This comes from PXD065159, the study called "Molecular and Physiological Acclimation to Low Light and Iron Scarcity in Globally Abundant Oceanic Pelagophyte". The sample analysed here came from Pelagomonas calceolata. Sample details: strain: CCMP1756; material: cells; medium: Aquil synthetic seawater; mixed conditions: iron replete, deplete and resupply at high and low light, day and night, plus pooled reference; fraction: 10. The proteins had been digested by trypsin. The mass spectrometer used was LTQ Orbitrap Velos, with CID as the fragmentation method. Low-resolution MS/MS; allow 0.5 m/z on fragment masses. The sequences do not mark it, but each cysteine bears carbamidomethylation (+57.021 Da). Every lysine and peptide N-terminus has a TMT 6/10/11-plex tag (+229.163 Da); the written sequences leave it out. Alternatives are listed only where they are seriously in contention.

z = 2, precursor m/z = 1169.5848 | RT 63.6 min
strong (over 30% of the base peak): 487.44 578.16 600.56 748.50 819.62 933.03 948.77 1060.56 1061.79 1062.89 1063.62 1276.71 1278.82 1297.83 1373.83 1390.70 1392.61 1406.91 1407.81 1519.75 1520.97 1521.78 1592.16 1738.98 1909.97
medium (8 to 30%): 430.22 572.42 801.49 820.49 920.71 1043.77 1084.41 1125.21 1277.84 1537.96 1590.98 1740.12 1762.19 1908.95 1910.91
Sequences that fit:
1. SIGLSNFNSEQIAGICDGAR [very strong]
Elemental formula: C95[13C]4H161N28[15N]O34S; Calculated mass: 2337.1586 Da; Error: -1.5 ppm; Explained intensity: 67%; Backbone bonds with an ion: 11 of 19; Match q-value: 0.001; Organism: Pelagomonas calceolata; Measured neutral mass: 2337.155 Da
Marked peaks:
578.16,y5
748.50,y7
819.62,y8
1060.56,y10
1276.71,y12
1390.70,y13
1537.96,y14
1738.98,y16
1908.95,y18
430.22,b2
487.44,b3
600.56,b4
948.77,b7
1062.89,b8
1278.82,b10
1406.91,b11
1519.75,b12
1590.98,b13
1043.77,y10-NH3
572.42,a4
920.71,a7
801.49,b6 or y8-H2O
820.49,y8 isotope
1277.84,y12 isotope
1407.81,b11 isotope
1740.12,y16 isotope